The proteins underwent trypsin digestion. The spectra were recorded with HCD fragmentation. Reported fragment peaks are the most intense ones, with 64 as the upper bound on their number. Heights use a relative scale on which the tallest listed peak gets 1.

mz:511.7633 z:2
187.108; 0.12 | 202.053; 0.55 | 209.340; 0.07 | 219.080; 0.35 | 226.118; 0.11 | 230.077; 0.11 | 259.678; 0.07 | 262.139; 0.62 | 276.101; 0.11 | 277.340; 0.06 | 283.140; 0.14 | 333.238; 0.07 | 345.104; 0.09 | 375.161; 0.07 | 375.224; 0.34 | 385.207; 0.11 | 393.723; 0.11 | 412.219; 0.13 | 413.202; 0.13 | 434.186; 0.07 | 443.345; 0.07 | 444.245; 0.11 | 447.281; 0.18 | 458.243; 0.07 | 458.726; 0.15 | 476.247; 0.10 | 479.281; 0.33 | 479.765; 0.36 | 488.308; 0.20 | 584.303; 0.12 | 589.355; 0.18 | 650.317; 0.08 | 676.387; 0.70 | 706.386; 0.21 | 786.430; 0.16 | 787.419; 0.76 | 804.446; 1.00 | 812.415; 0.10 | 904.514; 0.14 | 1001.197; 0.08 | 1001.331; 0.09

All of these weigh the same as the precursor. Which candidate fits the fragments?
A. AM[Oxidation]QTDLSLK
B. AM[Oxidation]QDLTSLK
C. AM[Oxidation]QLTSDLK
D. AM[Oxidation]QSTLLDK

Answer: D
Match counts for b and y ions: 4 for A, 4 for B, 5 for C and 8 for D.

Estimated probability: 0.99
Fragment annotation: 219.08 is b2; 262.14 is y2; 276.10 is M[Oxidation]Q internal; 283.14 is b3-CH4SO; 375.22 is y3; 393.72 is y7-H2O^2; 444.25 is y8-CH4SO^2; 476.25 is y8^2; 479.77 is parent-CH4SO^2; 488.31 is y4; 584.30 is b6-CH4SO; 589.36 is y5; 676.39 is y6; 786.43 is y7-H2O; 787.42 is y7-NH3; 804.45 is y7; 812.42 is b8-CH4SO